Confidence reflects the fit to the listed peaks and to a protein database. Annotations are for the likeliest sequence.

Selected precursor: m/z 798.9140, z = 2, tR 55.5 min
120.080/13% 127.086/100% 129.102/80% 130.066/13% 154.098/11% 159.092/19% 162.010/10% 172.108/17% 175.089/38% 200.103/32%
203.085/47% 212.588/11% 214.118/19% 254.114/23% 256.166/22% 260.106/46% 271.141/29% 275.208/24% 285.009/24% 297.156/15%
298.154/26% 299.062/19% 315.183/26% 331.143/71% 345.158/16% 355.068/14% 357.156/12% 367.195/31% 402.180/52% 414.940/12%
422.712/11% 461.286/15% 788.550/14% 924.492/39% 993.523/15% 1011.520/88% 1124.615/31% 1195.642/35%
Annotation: {"1011.520": "y8", "129.102": "y1-H2O", "331.143": "b3", "402.180": "b4", "203.085": "b2", "260.106": "int(MQ)", "924.492": "y7", "175.089": "a2", "1195.642": "y10", "200.103": "int(QA)", "1124.615": "y9", "271.141": "int(QAA)", "315.183": "int(WK)", "275.208": "y2", "256.166": "int(AAL)", "159.092": "imm. W", "172.108": "int(QA-CO)", "993.523": "y8-H2O", "461.286": "y3", "120.080": "imm. F"}
Sequence: AMQAALSTFNTWKK (prob. 99%)
Mods: none
Formula: C72H113N19O20S
Calculated monoisotopic mass: 1595.8130 Da
Mass error: +0.3 ppm
Matched intensity: 66%
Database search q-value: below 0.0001
Observed mass: 1595.813 Da

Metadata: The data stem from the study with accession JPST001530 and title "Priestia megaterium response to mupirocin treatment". The sample was prepared from Priestia megaterium NBRC 15308 = ATCC 14581. Conditions of this sample: strain: NBRC 15308 (ATCC 14581). The proteins underwent trypsin digestion. MS instrument: Q Exactive.